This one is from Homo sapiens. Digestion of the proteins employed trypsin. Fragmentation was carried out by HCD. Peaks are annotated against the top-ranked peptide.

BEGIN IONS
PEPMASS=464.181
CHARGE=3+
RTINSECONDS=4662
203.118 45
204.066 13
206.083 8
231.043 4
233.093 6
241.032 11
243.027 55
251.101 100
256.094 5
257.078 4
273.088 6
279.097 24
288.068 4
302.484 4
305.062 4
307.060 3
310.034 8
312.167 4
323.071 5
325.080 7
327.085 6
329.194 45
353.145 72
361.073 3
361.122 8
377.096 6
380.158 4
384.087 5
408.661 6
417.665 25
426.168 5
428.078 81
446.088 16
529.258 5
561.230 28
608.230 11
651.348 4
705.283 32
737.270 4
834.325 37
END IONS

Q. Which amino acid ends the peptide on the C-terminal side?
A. Arginine (R)

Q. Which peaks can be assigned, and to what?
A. y3 +PGR 329.194, y4 +C[+305.0682] 737.270, y5 +P 834.325, y5 2+ 417.665, b2 +DY 279.097, b3 +F 426.168, y3-NH3 312.167, a2 251.101

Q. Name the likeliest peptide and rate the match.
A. DYFMPC[+305.0682]PGR (prob. 90%)

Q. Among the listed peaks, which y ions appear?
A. y3, y4 and y5.